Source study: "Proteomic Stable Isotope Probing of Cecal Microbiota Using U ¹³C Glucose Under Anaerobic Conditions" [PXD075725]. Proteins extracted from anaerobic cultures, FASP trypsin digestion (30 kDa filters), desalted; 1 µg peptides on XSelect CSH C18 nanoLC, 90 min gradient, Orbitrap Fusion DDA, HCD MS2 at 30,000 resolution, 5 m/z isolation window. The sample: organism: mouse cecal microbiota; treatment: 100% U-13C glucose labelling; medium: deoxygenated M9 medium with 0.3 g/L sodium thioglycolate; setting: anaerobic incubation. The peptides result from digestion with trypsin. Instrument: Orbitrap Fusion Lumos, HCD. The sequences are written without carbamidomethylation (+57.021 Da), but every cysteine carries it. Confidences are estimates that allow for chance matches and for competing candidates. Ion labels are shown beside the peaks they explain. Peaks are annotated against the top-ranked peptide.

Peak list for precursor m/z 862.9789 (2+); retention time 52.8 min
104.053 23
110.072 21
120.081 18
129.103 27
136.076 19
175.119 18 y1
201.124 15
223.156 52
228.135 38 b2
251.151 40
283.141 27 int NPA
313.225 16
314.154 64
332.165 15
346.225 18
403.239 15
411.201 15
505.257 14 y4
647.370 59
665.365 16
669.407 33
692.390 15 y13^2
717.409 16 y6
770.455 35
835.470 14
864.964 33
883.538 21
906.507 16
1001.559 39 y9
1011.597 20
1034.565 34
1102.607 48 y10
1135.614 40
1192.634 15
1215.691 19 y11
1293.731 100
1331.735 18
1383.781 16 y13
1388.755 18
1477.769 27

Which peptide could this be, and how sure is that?
INNPALTGQVLVCVAR, probability 99%
Another precursor seems to contribute: LSMVPGQQITPNIVAR (2+, m/z 862.48): b2 201.124, b3 332.165, y6 669.407, y7 770.455, y8 883.538, y9 1011.597, y12 1293.731